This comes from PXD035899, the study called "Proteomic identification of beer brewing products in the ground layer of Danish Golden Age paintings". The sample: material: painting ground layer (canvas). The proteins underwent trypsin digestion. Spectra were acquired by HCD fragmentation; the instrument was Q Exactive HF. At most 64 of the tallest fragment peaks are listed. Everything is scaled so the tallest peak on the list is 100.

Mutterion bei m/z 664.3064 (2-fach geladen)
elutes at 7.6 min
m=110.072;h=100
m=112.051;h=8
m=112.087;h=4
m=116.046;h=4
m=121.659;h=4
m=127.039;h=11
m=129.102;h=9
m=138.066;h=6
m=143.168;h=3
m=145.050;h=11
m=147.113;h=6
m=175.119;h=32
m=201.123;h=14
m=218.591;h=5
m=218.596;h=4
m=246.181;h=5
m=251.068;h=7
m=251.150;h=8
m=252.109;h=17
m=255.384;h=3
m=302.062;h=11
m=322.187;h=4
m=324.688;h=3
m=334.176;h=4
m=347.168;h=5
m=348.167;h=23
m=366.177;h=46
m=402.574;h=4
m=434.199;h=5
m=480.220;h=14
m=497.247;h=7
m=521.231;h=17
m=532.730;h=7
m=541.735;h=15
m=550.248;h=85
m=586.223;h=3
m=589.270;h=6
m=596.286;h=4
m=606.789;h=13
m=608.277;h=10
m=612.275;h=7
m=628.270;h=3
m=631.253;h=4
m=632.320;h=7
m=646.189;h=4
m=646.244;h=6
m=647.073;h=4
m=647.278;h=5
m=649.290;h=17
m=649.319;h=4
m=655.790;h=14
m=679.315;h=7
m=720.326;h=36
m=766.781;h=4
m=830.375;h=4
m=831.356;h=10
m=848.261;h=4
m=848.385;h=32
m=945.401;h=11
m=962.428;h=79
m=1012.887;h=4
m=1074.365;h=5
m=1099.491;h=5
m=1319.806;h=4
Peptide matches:
- DLHNQAQSSGDR (confidence 99%)
Mods: none; Chemical formula: C51H82N20O22; Theoretical neutral mass: 1326.5913 Da; Cleavages seen: 10 of 11; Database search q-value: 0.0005; From protein: Non-specific lipid-transfer protein 1 (LTP1, P07597); Taxon: Hordeum vulgare; Residues whose order the peaks leave open: G10-D11
Labelled peaks:
m=110.072;h=100 imm(H)
m=112.051;h=8 none
m=112.087;h=4 imm(R-NH3)
m=116.046;h=4 none
m=121.659;h=4 none
m=127.039;h=11 none
m=129.102;h=9 none
m=138.066;h=6 none
m=143.168;h=3 none
m=145.050;h=11 none
m=147.113;h=6 none
m=175.119;h=32 y1
m=201.123;h=14 a2
m=218.591;h=5 none
m=218.596;h=4 none
m=246.181;h=5 none
m=251.068;h=7 none
m=251.150;h=8 LH internal
m=252.109;h=17 HN internal
m=255.384;h=3 none
m=302.062;h=11 none
m=322.187;h=4 none
m=324.688;h=3 none
m=334.176;h=4 none
m=347.168;h=5 y3
m=348.167;h=23 b3-H2O
m=366.177;h=46 b3
m=402.574;h=4 none
m=434.199;h=5 y4
m=480.220;h=14 b4
m=497.247;h=7 none
m=521.231;h=17 y5
m=532.730;h=7 none
m=541.735;h=15 y10-NH3 2+
m=550.248;h=85 y10 2+
m=586.223;h=3 none
m=589.270;h=6 none
m=596.286;h=4 none
m=606.789;h=13 y11 2+
m=608.277;h=10 b5
m=612.275;h=7 none
m=628.270;h=3 none
m=631.253;h=4 none
m=632.320;h=7 none
m=646.189;h=4 none
m=646.244;h=6 none
m=647.073;h=4 none
m=647.278;h=5 none
m=649.290;h=17 y6
m=649.319;h=4 none
m=655.790;h=14 prec-NH3 2+
m=679.315;h=7 b6
m=720.326;h=36 y7
m=766.781;h=4 none
m=830.375;h=4 y8-H2O
m=831.356;h=10 y8-NH3
m=848.261;h=4 none
m=848.385;h=32 y8
m=945.401;h=11 y9-NH3
m=962.428;h=79 y9
m=1012.887;h=4 none
m=1074.365;h=5 none
m=1099.491;h=5 y10
m=1319.806;h=4 none